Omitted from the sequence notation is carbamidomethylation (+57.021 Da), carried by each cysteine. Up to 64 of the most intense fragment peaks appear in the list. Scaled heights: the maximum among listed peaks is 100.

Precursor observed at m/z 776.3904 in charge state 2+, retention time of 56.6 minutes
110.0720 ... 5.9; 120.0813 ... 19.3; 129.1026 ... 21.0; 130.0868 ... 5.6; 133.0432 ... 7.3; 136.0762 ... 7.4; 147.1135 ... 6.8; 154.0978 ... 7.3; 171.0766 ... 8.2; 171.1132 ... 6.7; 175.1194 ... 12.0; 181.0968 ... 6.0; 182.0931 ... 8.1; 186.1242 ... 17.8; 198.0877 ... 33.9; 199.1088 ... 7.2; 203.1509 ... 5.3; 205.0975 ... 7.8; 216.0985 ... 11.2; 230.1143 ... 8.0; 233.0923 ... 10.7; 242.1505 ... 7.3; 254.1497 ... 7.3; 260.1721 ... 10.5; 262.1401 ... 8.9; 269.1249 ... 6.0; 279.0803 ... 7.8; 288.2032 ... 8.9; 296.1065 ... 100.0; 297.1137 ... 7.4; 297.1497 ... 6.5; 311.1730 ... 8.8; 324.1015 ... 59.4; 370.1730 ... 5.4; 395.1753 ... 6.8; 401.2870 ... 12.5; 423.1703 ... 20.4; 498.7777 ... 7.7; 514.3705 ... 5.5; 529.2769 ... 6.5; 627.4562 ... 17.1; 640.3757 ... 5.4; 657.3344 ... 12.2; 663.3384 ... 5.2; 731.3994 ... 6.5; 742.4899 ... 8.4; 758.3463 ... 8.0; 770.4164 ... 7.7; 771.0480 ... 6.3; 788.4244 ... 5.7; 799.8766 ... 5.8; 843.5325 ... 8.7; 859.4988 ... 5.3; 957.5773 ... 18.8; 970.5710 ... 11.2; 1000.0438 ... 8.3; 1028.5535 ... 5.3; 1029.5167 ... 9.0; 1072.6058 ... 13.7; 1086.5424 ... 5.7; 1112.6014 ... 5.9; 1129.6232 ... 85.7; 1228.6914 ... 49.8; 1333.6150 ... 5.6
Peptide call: CYVGDNTDLIILR
ID confidence: probable
Runners-up: n/a
Chemical formula: C67H110N18O22S; Calculated mass: 1550.7763 Da; Precursor mass error: -6.5 ppm; Bond coverage: 11 of 12; Protein match: Adenylosuccinate lyase (ADSL, P30566); Location: 113-125; Organism: Homo sapiens; Termini: one end was not made by the enzyme
Matched peaks: 296.1065 (a2+), 1129.6232 (y10+), 324.1015 (b2+), 1228.6914 (y11+), 198.0877 (internal NT-H2O), 423.1703 (b3+), 957.5773 (y8+), 627.4562 (y5+), 1072.6058 (y9+), 401.2870 (y3+), 175.1194 (y1+), 216.0985 (internal NT), 288.2032 (y2+), 843.5325 (y7+), 742.4899 (y6+), 136.0762 (imm Y), 133.0432 (a1+), 395.1753 (a3+), 1112.6014 (y10-NH3+), 514.3705 (y4+)

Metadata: Sample from Homo sapiens. enzyme=trypsin. Acquired on Q Exactive with HCD.